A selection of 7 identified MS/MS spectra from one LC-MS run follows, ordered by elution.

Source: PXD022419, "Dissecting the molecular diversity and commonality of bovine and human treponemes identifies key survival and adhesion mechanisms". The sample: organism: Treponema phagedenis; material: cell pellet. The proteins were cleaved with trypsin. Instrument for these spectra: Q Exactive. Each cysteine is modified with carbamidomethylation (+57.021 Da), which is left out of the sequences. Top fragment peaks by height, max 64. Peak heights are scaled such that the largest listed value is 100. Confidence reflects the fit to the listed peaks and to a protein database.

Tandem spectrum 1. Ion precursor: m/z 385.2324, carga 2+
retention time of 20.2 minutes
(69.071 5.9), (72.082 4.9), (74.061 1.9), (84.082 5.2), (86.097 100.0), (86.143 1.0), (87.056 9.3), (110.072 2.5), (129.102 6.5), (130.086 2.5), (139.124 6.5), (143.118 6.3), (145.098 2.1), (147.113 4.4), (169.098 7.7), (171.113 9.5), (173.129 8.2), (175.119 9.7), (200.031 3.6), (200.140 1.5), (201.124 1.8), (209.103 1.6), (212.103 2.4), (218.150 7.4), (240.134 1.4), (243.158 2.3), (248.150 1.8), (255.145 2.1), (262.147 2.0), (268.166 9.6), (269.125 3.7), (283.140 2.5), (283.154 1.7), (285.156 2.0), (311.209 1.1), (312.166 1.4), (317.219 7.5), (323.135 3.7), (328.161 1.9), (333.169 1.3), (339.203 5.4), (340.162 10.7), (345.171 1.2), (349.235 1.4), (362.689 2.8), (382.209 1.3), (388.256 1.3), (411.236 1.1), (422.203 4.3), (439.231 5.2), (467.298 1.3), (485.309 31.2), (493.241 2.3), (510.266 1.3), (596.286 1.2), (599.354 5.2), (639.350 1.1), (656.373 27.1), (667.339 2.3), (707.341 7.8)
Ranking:
1. IGNPAVAK: almost certain
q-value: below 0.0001
Observed mass: 768.450 Da
What each peak is:
(69.071 5.9) unassigned, (72.082 4.9) imm(V), (74.061 1.9) unassigned, (84.082 5.2) imm(K-17), (86.097 100.0) imm(L/I), (86.143 1.0) unassigned, (87.056 9.3) imm(N), (110.072 2.5) unassigned, (129.102 6.5) y1-18, (130.086 2.5) y1-17, (139.124 6.5) unassigned, (143.118 6.3) a2, (145.098 2.1) unassigned, (147.113 4.4) y1, (169.098 7.7) internal PA, (171.113 9.5) b2, (173.129 8.2) unassigned, (175.119 9.7) unassigned, (200.031 3.6) unassigned, (200.140 1.5) y2-18, (201.124 1.8) y2-17, (209.103 1.6) unassigned, (212.103 2.4) internal NP, (218.150 7.4) y2, (240.134 1.4) unassigned, (243.158 2.3) y5^2, (248.150 1.8) unassigned, (255.145 2.1) unassigned, (262.147 2.0) unassigned, (268.166 9.6) internal PAV, (269.125 3.7) internal GNP, (283.140 2.5) internal NPA, (283.154 1.7) unassigned, (285.156 2.0) b3, (311.209 1.1) unassigned, (312.166 1.4) unassigned, (317.219 7.5) y3, (323.135 3.7) unassigned, (328.161 1.9) unassigned, (333.169 1.3) unassigned, (339.203 5.4) internal PAVA, (340.162 10.7) internal GNPA, (345.171 1.2) unassigned, (349.235 1.4) unassigned, (362.689 2.8) unassigned, (382.209 1.3) b4, (388.256 1.3) y4, (411.236 1.1) unassigned, (422.203 4.3) unassigned, (439.231 5.2) unassigned, (467.298 1.3) unassigned, (485.309 31.2) y5, (493.241 2.3) unassigned, (510.266 1.3) unassigned, (596.286 1.2) unassigned, (599.354 5.2) y6, (639.350 1.1) y7-17, (656.373 27.1) y7, (667.339 2.3) unassigned, (707.341 7.8) unassigned

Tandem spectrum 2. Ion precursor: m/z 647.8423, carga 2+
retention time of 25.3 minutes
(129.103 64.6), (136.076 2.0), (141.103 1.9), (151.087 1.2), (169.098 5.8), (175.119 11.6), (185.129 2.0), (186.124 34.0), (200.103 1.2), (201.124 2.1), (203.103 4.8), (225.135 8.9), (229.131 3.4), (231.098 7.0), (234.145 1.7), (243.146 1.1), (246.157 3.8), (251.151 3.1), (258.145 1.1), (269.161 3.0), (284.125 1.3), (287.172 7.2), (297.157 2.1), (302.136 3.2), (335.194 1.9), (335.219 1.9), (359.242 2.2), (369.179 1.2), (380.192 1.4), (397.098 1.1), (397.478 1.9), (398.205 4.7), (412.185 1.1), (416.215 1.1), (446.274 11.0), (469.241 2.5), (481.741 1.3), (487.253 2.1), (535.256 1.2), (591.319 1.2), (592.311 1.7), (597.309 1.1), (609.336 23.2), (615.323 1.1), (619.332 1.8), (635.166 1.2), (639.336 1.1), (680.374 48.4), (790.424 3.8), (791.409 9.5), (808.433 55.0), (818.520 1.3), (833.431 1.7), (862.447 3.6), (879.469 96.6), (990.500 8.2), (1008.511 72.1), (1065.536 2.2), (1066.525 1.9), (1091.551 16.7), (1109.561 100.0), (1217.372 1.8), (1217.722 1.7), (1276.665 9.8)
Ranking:
1. GKTEAQAYSLAR: almost certain
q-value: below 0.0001
Observed mass: 1293.670 Da
What each peak is:
(129.103 64.6) unassigned, (136.076 2.0) imm(Y), (141.103 1.9) unassigned, (151.087 1.2) unassigned, (169.098 5.8) b2-17, (175.119 11.6) y1, (185.129 2.0) internal LA, (186.124 34.0) b2, (200.103 1.2) internal AQ, (201.124 2.1) internal SL, (203.103 4.8) internal TE-28, (225.135 8.9) unassigned, (229.131 3.4) y2-17, (231.098 7.0) internal TE, (234.145 1.7) unassigned, (243.146 1.1) unassigned, (246.157 3.8) y2, (251.151 3.1) unassigned, (258.145 1.1) unassigned, (269.161 3.0) b3-18, (284.125 1.3) internal TEA-18, (287.172 7.2) b3, (297.157 2.1) unassigned, (302.136 3.2) internal TEA, (335.194 1.9) unassigned, (335.219 1.9) unassigned, (359.242 2.2) y3, (369.179 1.2) unassigned, (380.192 1.4) unassigned, (397.098 1.1) unassigned, (397.478 1.9) unassigned, (398.205 4.7) b4-18, (412.185 1.1) unassigned, (416.215 1.1) b4, (446.274 11.0) y4, (469.241 2.5) b5-18, (481.741 1.3) unassigned, (487.253 2.1) b5, (535.256 1.2) unassigned, (591.319 1.2) unassigned, (592.311 1.7) y5-17, (597.309 1.1) unassigned, (609.336 23.2) y5, (615.323 1.1) unassigned, (619.332 1.8) y11^2, (635.166 1.2) unassigned, (639.336 1.1) unassigned, (680.374 48.4) y6, (790.424 3.8) y7-18, (791.409 9.5) y7-17, (808.433 55.0) y7, (818.520 1.3) unassigned, (833.431 1.7) unassigned, (862.447 3.6) y8-17, (879.469 96.6) y8, (990.500 8.2) y9-18, (1008.511 72.1) y9, (1065.536 2.2) unassigned, (1066.525 1.9) unassigned, (1091.551 16.7) y10-18, (1109.561 100.0) y10, (1217.372 1.8) unassigned, (1217.722 1.7) unassigned, (1276.665 9.8) unassigned

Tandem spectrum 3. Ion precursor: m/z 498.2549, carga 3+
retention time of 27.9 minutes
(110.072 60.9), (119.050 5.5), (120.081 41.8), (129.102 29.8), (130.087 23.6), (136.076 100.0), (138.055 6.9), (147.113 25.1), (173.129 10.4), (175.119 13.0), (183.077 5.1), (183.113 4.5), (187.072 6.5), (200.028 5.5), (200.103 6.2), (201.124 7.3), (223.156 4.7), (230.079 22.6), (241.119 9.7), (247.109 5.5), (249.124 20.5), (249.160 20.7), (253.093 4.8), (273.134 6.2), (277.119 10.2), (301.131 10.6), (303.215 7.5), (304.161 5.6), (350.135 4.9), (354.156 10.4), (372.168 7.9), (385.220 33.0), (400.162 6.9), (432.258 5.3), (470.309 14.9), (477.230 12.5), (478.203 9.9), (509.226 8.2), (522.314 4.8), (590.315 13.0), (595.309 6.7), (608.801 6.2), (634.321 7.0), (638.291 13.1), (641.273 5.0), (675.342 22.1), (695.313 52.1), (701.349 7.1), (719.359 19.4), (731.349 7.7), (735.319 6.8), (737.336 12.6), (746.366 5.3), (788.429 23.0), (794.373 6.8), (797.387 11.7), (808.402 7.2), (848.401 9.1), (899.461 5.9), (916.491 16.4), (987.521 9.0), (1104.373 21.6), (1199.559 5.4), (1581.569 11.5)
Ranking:
1. YLDNAQLNEERK: highly likely
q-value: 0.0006
Observed mass: 1491.743 Da
What each peak is:
(110.072 60.9) unassigned, (119.050 5.5) unassigned, (120.081 41.8) unassigned, (129.102 29.8) y1-18, (130.087 23.6) y1-17, (136.076 100.0) imm(Y), (138.055 6.9) unassigned, (147.113 25.1) y1, (173.129 10.4) unassigned, (175.119 13.0) unassigned, (183.077 5.1) unassigned, (183.113 4.5) unassigned, (187.072 6.5) unassigned, (200.028 5.5) unassigned, (200.103 6.2) unassigned, (201.124 7.3) unassigned, (223.156 4.7) unassigned, (230.079 22.6) unassigned, (241.119 9.7) unassigned, (247.109 5.5) unassigned, (249.124 20.5) unassigned, (249.160 20.7) a2, (253.093 4.8) unassigned, (273.134 6.2) unassigned, (277.119 10.2) unassigned, (301.131 10.6) unassigned, (303.215 7.5) y2, (304.161 5.6) unassigned, (350.135 4.9) unassigned, (354.156 10.4) unassigned, (372.168 7.9) unassigned, (385.220 33.0) unassigned, (400.162 6.9) unassigned, (432.258 5.3) y3, (470.309 14.9) unassigned, (477.230 12.5) unassigned, (478.203 9.9) unassigned, (509.226 8.2) unassigned, (522.314 4.8) unassigned, (590.315 13.0) unassigned, (595.309 6.7) unassigned, (608.801 6.2) y10^2, (634.321 7.0) unassigned, (638.291 13.1) unassigned, (641.273 5.0) unassigned, (675.342 22.1) y5, (695.313 52.1) unassigned, (701.349 7.1) unassigned, (719.359 19.4) unassigned, (731.349 7.7) unassigned, (735.319 6.8) unassigned, (737.336 12.6) unassigned, (746.366 5.3) unassigned, (788.429 23.0) y6, (794.373 6.8) unassigned, (797.387 11.7) unassigned, (808.402 7.2) unassigned, (848.401 9.1) unassigned, (899.461 5.9) y7-17, (916.491 16.4) y7, (987.521 9.0) y8, (1104.373 21.6) unassigned, (1199.559 5.4) y10-17, (1581.569 11.5) unassigned

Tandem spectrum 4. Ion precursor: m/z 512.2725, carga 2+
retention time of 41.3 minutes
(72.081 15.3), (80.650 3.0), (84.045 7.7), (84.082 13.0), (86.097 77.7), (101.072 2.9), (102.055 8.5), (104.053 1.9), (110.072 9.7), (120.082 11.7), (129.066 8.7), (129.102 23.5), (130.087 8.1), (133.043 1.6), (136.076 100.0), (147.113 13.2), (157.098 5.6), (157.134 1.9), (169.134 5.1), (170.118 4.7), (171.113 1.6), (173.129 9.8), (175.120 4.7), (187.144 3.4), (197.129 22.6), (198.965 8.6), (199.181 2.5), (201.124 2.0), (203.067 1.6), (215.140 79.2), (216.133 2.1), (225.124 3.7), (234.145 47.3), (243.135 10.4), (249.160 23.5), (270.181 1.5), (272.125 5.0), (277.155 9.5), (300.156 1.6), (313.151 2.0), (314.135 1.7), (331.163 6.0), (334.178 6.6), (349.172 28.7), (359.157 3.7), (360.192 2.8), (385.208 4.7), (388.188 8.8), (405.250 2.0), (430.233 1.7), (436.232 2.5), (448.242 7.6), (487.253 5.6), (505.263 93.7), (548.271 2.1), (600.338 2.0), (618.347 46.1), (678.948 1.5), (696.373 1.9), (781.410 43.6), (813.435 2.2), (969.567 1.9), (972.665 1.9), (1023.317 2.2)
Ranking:
1. EIYLGVDSK: almost certain
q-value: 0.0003
Observed mass: 1022.530 Da
What each peak is:
(72.081 15.3) imm(V), (80.650 3.0) unassigned, (84.045 7.7) imm(E-18), (84.082 13.0) imm(K-17), (86.097 77.7) imm(L/I), (101.072 2.9) unassigned, (102.055 8.5) a1, (104.053 1.9) unassigned, (110.072 9.7) unassigned, (120.082 11.7) unassigned, (129.066 8.7) unassigned, (129.102 23.5) y1-18, (130.087 8.1) y1-17, (133.043 1.6) unassigned, (136.076 100.0) imm(Y), (147.113 13.2) y1, (157.098 5.6) internal GV, (157.134 1.9) unassigned, (169.134 5.1) unassigned, (170.118 4.7) unassigned, (171.113 1.6) internal LG, (173.129 9.8) unassigned, (175.120 4.7) unassigned, (187.144 3.4) unassigned, (197.129 22.6) unassigned, (198.965 8.6) unassigned, (199.181 2.5) unassigned, (201.124 2.0) unassigned, (203.067 1.6) internal DS, (215.140 79.2) a2, (216.133 2.1) y2-18, (225.124 3.7) b2-18, (234.145 47.3) y2, (243.135 10.4) b2, (249.160 23.5) internal IY-28, (270.181 1.5) internal LGV, (272.125 5.0) internal GVD, (277.155 9.5) internal IY, (300.156 1.6) unassigned, (313.151 2.0) unassigned, (314.135 1.7) unassigned, (331.163 6.0) y3-18, (334.178 6.6) internal YLG, (349.172 28.7) y3, (359.157 3.7) internal GVDS, (360.192 2.8) unassigned, (385.208 4.7) internal LGVD, (388.188 8.8) b3-18, (405.250 2.0) unassigned, (430.233 1.7) y4-18, (436.232 2.5) unassigned, (448.242 7.6) y4, (487.253 5.6) y5-18, (505.263 93.7) y5, (548.271 2.1) unassigned, (600.338 2.0) y6-18, (618.347 46.1) y6, (678.948 1.5) unassigned, (696.373 1.9) unassigned, (781.410 43.6) y7, (813.435 2.2) unassigned, (969.567 1.9) unassigned, (972.665 1.9) unassigned, (1023.317 2.2) unassigned

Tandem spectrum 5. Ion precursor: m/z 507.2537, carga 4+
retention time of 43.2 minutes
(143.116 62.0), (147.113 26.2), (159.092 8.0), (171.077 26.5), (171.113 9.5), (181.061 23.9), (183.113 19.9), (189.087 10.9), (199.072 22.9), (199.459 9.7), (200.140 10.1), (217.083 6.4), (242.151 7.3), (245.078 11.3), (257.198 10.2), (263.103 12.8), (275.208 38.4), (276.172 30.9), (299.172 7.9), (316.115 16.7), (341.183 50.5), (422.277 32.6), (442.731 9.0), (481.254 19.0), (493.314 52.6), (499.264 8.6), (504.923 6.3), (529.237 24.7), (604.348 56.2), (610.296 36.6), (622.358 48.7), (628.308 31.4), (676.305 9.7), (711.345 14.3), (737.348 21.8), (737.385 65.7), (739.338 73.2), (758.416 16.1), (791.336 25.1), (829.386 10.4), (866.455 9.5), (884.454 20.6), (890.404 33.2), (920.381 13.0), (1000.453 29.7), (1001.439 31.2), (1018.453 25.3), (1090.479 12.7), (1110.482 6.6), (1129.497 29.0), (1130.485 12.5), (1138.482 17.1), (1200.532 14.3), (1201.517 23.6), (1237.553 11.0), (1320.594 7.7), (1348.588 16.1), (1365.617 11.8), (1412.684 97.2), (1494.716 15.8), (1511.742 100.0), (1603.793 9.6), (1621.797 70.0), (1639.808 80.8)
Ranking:
1. ESGLQVNREEFDEAFKK: almost certain
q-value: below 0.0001
Observed mass: 2024.986 Da
What each peak is:
(143.116 62.0) unassigned, (147.113 26.2) y1, (159.092 8.0) unassigned, (171.077 26.5) unassigned, (171.113 9.5) internal GL, (181.061 23.9) unassigned, (183.113 19.9) unassigned, (189.087 10.9) a2, (199.072 22.9) b2-18, (199.459 9.7) unassigned, (200.140 10.1) unassigned, (217.083 6.4) b2, (242.151 7.3) internal LQ, (245.078 11.3) internal DE, (257.198 10.2) y2-18, (263.103 12.8) internal FD, (275.208 38.4) y2, (276.172 30.9) internal FK, (299.172 7.9) internal GLQ, (316.115 16.7) internal DEA, (341.183 50.5) unassigned, (422.277 32.6) y3, (442.731 9.0) b8^2, (481.254 19.0) unassigned, (493.314 52.6) y4, (499.264 8.6) internal VNRE, (504.923 6.3) unassigned, (529.237 24.7) internal NREE, (604.348 56.2) y5-18, (610.296 36.6) unassigned, (622.358 48.7) y5, (628.308 31.4) unassigned, (676.305 9.7) unassigned, (711.345 14.3) unassigned, (737.348 21.8) unassigned, (737.385 65.7) y6, (739.338 73.2) unassigned, (758.416 16.1) unassigned, (791.336 25.1) unassigned, (829.386 10.4) unassigned, (866.455 9.5) b8-18, (884.454 20.6) b8, (890.404 33.2) unassigned, (920.381 13.0) unassigned, (1000.453 29.7) unassigned, (1001.439 31.2) unassigned, (1018.453 25.3) unassigned, (1090.479 12.7) unassigned, (1110.482 6.6) unassigned, (1129.497 29.0) unassigned, (1130.485 12.5) unassigned, (1138.482 17.1) unassigned, (1200.532 14.3) unassigned, (1201.517 23.6) unassigned, (1237.553 11.0) unassigned, (1320.594 7.7) unassigned, (1348.588 16.1) unassigned, (1365.617 11.8) unassigned, (1412.684 97.2) y11, (1494.716 15.8) y12-17, (1511.742 100.0) y12, (1603.793 9.6) unassigned, (1621.797 70.0) y13-18, (1639.808 80.8) y13

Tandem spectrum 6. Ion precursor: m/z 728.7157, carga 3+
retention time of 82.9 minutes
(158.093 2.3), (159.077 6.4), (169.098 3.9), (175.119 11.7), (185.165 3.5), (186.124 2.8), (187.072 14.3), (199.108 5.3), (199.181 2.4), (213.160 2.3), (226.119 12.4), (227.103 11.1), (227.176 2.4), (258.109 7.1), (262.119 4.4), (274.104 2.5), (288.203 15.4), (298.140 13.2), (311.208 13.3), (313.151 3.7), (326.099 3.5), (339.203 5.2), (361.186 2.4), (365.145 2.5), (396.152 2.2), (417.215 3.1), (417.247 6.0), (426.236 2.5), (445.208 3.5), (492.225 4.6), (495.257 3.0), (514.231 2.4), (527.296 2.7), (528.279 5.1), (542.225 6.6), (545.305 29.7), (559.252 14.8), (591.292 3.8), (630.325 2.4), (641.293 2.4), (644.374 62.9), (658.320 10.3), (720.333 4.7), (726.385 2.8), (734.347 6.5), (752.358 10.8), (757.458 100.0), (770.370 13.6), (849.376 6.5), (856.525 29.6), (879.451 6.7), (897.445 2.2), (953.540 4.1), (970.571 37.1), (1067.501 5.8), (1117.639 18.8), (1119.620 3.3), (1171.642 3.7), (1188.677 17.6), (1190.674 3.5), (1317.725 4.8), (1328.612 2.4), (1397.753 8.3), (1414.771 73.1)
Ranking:
1. GEASSPAGIPEAFNVLVQELR: almost certain
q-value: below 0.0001
Observed mass: 2183.125 Da
What each peak is:
(158.093 2.3) y1-17, (159.077 6.4) a2, (169.098 3.9) internal PA, (175.119 11.7) y1, (185.165 3.5) internal VL-28, (186.124 2.8) unassigned, (187.072 14.3) b2, (199.108 5.3) internal PE-28, (199.181 2.4) unassigned, (213.160 2.3) internal VL, (226.119 12.4) internal PAG, (227.103 11.1) internal PE, (227.176 2.4) unassigned, (258.109 7.1) b3, (262.119 4.4) internal FN, (274.104 2.5) unassigned, (288.203 15.4) y2, (298.140 13.2) internal PEA, (311.208 13.3) unassigned, (313.151 3.7) internal SPAG, (326.099 3.5) unassigned, (339.203 5.2) internal PAGI, (361.186 2.4) unassigned, (365.145 2.5) unassigned, (396.152 2.2) unassigned, (417.215 3.1) unassigned, (417.247 6.0) y3, (426.236 2.5) unassigned, (445.208 3.5) internal PEAF, (492.225 4.6) unassigned, (495.257 3.0) unassigned, (514.231 2.4) unassigned, (527.296 2.7) y4-18, (528.279 5.1) y4-17, (542.225 6.6) unassigned, (545.305 29.7) y4, (559.252 14.8) internal PEAFN, (591.292 3.8) unassigned, (630.325 2.4) unassigned, (641.293 2.4) unassigned, (644.374 62.9) y5, (658.320 10.3) internal PEAFNV, (720.333 4.7) unassigned, (726.385 2.8) unassigned, (734.347 6.5) unassigned, (752.358 10.8) b9-18, (757.458 100.0) y6, (770.370 13.6) b9, (849.376 6.5) unassigned, (856.525 29.6) y7, (879.451 6.7) unassigned, (897.445 2.2) unassigned, (953.540 4.1) y8-17, (970.571 37.1) y8, (1067.501 5.8) b12, (1117.639 18.8) y9, (1119.620 3.3) unassigned, (1171.642 3.7) y10-17, (1188.677 17.6) y10, (1190.674 3.5) unassigned, (1317.725 4.8) y11, (1328.612 2.4) b14, (1397.753 8.3) y12-17, (1414.771 73.1) y12
Likely co-fragmented peptide: IIDGPFATFSGEVEEVMADR (3+, m/z 728.35): b2 227.176, y3 361.186, y4 492.225, y5 591.292, y6 720.333, y7 849.376

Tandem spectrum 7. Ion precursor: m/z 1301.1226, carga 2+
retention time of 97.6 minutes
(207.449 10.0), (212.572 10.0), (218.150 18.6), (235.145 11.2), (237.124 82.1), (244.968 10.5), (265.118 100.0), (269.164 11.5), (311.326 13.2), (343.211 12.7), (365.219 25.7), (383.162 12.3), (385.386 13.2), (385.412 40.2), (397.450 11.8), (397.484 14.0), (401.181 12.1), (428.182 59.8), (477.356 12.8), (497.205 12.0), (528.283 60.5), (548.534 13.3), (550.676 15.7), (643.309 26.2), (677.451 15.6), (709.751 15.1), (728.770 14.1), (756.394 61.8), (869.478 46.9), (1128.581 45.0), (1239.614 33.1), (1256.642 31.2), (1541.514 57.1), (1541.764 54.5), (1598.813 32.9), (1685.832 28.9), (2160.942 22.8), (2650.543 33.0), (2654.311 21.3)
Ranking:
1. TYYVGFDASGGGAVQGAMILDYFAK: highly likely
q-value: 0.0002
Observed mass: 2600.231 Da
What each peak is:
(207.449 10.0) unassigned, (212.572 10.0) unassigned, (218.150 18.6) y2, (235.145 11.2) unassigned, (237.124 82.1) a2, (244.968 10.5) unassigned, (265.118 100.0) b2, (269.164 11.5) unassigned, (311.326 13.2) unassigned, (343.211 12.7) unassigned, (365.219 25.7) y3, (383.162 12.3) unassigned, (385.386 13.2) unassigned, (385.412 40.2) unassigned, (397.450 11.8) unassigned, (397.484 14.0) unassigned, (401.181 12.1) unassigned, (428.182 59.8) b3, (477.356 12.8) unassigned, (497.205 12.0) internal DYFA, (528.283 60.5) y4, (548.534 13.3) unassigned, (550.676 15.7) unassigned, (643.309 26.2) y5, (677.451 15.6) unassigned, (709.751 15.1) unassigned, (728.770 14.1) unassigned, (756.394 61.8) y6, (869.478 46.9) y7, (1128.581 45.0) y10, (1239.614 33.1) y11-17, (1256.642 31.2) y11, (1541.514 57.1) unassigned, (1541.764 54.5) unassigned, (1598.813 32.9) unassigned, (1685.832 28.9) unassigned, (2160.942 22.8) unassigned, (2650.543 33.0) unassigned, (2654.311 21.3) unassigned